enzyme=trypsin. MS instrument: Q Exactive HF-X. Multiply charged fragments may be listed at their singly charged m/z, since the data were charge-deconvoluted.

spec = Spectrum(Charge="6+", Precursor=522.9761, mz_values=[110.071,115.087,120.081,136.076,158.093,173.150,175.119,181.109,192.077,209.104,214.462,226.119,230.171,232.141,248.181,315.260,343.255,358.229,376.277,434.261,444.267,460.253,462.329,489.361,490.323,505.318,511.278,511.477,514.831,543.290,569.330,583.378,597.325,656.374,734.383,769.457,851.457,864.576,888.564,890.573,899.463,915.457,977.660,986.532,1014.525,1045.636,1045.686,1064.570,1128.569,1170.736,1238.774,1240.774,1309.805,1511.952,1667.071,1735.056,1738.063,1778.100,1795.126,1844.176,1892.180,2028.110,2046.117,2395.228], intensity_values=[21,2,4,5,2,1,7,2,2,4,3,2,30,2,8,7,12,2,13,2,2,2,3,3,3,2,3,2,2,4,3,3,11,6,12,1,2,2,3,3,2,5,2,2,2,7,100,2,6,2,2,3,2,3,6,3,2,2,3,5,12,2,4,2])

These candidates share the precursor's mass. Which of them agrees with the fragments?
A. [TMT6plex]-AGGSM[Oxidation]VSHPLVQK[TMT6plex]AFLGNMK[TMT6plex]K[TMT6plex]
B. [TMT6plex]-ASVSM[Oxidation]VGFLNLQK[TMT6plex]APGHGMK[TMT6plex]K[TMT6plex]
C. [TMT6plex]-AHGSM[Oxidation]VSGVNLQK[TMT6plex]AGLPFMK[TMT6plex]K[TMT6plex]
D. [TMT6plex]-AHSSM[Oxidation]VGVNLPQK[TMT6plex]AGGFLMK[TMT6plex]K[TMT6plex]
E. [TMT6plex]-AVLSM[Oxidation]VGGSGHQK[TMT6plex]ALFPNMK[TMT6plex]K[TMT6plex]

D

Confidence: 0.99
Fragment annotation:
110.071	Imm-H
120.081	Imm-F
230.171	intact tag
376.277	y1
583.378	PQK[TMT6plex] internal
851.457	b7-CH4SO
864.576	y3
915.457	b7
977.660	y4
986.532	a8
1014.525	b8
1064.570	b9-CH4SO
1128.569	b9
1238.774	y7
1309.805	y8
1667.071	y9
1778.100	y10-NH3
1795.126	y10
1892.180	y11